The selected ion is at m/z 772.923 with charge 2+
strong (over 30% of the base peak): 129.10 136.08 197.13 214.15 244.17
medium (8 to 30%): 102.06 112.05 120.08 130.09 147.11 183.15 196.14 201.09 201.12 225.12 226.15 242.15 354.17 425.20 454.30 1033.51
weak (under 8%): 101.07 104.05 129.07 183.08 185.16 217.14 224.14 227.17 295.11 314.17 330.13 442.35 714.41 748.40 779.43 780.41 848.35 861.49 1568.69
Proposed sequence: QLEAEILMYPIPK
Certainty: 99%
Runners-up: none
Calculated monoisotopic mass: 1543.8320 Da
From protein: Uncharacterized protein (HMPREF9195_00572, A0AA87TFR6)
Location: 252-264
Residues whose order the peaks leave open: Q1-L2, E3-I6, M8-Y9, P10-I11
Interpreted peaks: 147.11 (y1) | 244.17 (y2) | 454.30 (y4) | 748.40 (y6) | 861.49 (y7) | 242.15 (b2) | 129.10 (y1-H2O) | 130.09 (y1-NH3) | 226.15 (y2-H2O) | 224.14 (b2-H2O) | 225.12 (b2-NH3) | 354.17 (b3-NH3) | 425.20 (b4-NH3) | 779.43 (b7-H2O) | 780.41 (b7-NH3) | 101.07 (a1) | 214.15 (a2) | 183.08 (internal-EA-H2O) | 201.09 (internal-EA) | 227.17 (internal-IL) | 295.11 (internal-MY) | 314.17 (internal-LEA) | 330.13 (internal-EAE) | 102.06 (Imm-E) | 104.05 (Imm-M) | 136.08 (Imm-Y)

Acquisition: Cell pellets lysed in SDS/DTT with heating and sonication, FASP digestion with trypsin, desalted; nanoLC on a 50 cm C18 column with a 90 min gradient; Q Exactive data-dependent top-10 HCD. Enzyme used for proteolysis: trypsin. Which instrument? Q Exactive.